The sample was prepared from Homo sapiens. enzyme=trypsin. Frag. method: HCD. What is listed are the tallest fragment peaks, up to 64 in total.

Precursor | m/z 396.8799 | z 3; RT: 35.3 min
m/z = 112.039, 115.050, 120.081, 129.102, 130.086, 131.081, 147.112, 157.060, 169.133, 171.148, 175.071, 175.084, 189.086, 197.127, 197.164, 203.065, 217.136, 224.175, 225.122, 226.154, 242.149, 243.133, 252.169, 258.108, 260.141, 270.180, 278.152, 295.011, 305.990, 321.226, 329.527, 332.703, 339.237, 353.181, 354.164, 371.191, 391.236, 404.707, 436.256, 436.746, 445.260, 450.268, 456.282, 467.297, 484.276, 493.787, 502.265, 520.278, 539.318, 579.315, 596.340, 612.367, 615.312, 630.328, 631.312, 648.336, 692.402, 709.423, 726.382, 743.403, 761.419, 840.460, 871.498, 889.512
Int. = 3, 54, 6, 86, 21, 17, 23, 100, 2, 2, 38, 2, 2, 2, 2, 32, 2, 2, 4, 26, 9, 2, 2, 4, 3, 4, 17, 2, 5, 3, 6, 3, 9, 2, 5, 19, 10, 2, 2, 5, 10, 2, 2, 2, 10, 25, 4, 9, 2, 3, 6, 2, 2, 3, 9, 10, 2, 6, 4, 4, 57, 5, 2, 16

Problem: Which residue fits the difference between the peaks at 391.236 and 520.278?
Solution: Difference 129.042, in line with glutamate (E) (residue mass 129.043).

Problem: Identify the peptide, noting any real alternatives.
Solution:
* SDPKLQELMK [99%]

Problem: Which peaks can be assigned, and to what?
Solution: 147.11 is y1; 278.15 is y2; 391.24 is y3; 520.28 is y4; 648.34 is y5; 761.42 is y6; 889.51 is y7; 445.26 is y7++; 493.79 is y8++; 329.53 is y8+++; 203.07 is b2; 129.10 is y1-H2O; 130.09 is y1-NH3; 260.14 is y2-H2O; 502.27 is y4-H2O; 630.33 is y5-H2O; 631.31 is y5-NH3; 743.40 is y6-H2O; 871.50 is y7-H2O; 436.26 is y7-H2O++; 436.75 is y7-NH3++; 175.07 is a2; 225.12 is internal EL-H2O; 226.15 is internal PK; 242.15 is internal LQ; 243.13 is internal EL; 258.11 is internal QE; 339.24 is internal PKL; 353.18 is internal LQE-H2O; 371.19 is internal LQE; 467.30 is internal PKLQ; 484.28 is internal LQEL; 596.34 is internal PKLQE; 709.42 is internal PKLQEL